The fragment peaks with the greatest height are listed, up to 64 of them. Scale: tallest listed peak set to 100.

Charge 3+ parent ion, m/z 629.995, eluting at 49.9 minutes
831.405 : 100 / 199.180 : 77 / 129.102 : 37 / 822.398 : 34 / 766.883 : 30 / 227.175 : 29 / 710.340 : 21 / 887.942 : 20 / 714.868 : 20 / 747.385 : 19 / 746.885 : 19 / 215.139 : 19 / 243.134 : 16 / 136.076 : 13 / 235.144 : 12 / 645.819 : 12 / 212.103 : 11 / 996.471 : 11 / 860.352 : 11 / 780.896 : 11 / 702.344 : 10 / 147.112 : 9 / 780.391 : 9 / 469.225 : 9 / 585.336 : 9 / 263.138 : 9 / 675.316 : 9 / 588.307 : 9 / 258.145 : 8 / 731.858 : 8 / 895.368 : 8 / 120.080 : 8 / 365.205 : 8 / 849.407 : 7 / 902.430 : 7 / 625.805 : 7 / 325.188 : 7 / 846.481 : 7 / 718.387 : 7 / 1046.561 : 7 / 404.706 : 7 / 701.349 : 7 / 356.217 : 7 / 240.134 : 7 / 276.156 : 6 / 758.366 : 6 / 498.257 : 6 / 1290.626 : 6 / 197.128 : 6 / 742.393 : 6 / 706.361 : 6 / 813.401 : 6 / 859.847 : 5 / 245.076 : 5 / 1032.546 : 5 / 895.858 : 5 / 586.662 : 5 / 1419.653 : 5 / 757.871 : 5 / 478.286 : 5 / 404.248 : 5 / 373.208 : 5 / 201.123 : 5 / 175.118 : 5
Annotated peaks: 831.405 (y13 2+), 199.180 (a2), 129.102 (y1-H2O), 822.398 (y13-H2O 2+), 766.883 (y12 2+), 227.175 (b2), 710.340 (y11 2+), 887.942 (y14 2+), 215.139 (internal-IE-CO), 243.134 (internal-IE), 645.819 (y10 2+), 147.112 (y1), 588.307 (y9 2+), 258.145 (y2-H2O), 846.481 (y6), 718.387 (y5), 1046.561 (y8), 356.217 (b3), 276.156 (y2), 758.366 (y12-NH3 2+), 1290.626 (y10), 245.076 (internal-ED), 757.871 (y12-H2O 2+), 404.248 (y3)
Interpretation: IIEIEDEAEKWQKEK (high)
Chemical formula: C84H134N20O29; Theoretical neutral mass: 1886.9626 Da; Backbone bonds with an ion: 12 of 14; Protein match: Tripartite motif-containing protein 29 (TRIM29, Q14134); Residues: 282-296; Taxon: Homo sapiens; Measured neutral mass: 1886.963 Da; Order not fixed by the main ion series: A8-E9, W11-Q12

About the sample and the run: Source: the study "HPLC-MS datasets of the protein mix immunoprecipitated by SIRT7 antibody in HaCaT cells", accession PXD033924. Taxon: Homo sapiens. Experimental condition: strain: HaCaT; material: keratinocyte cell lysate; medium: DMEM with 10% fetal bovine serum. Protein cleavage by trypsin. Instrument: Orbitrap Fusion, HCD.